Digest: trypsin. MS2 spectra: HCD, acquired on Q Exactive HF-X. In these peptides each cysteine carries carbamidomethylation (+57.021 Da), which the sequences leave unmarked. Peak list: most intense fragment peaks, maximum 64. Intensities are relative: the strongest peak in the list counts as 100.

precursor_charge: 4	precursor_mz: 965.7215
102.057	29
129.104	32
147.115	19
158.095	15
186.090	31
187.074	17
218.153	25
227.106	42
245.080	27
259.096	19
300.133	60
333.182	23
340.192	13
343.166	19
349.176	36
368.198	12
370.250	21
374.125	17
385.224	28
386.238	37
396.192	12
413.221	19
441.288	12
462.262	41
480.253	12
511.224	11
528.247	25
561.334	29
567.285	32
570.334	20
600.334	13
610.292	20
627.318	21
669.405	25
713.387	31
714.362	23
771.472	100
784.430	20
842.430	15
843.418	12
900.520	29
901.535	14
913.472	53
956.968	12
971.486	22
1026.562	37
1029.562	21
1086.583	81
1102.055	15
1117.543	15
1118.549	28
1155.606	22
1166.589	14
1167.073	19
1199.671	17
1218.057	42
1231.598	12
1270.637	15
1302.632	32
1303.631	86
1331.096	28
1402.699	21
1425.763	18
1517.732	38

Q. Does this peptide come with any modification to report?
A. No modification to report.

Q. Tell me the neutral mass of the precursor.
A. Take the m/z, subtract 1.00728, multiply what remains by 4, and you get 3858.857 Da.

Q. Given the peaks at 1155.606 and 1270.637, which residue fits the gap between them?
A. Delta = 115.031; match: aspartate (D) (residue mass 115.027).

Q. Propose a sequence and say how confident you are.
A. KAAVAEVDEIEDEEEDFEEKEPELGEEPIVLSDK
Match confidence: confident

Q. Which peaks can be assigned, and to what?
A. 147.115 y1, 349.176 y3, 462.262 y4, 561.334 y5, 771.472 y7, 386.238 y7++, 900.520 y8, 1029.562 y9, 1086.583 y10, 1199.671 y11, 600.334 y11++, 1425.763 y13, 713.387 y13++, 1102.055 y19++, 370.250 b4, 441.288 b5, 570.334 b6, 669.405 b7, 784.430 b8, 913.472 b9, 1026.562 b10, 1155.606 b11, 1270.637 b12, 1218.057 b21++, 1331.096 b23++, 129.104 y1-H2O, 187.074 internal-GE, 227.106 internal-EP, 245.080 internal-DE, 259.096 internal-EE, 340.192 internal-PEL, 374.125 internal-EDE, 102.057 immonium E
Likely interfering peptide: NAGGIDVGQFQQFSFDAK/2 at m/z 964.98, with 186.090 b2, 218.153 y2, 300.133 b4, 333.182 y3, 413.221 b5, 480.253 y4, 528.247 b6, 567.285 y5, 627.318 b7, 1117.543 y9, 1302.632 y11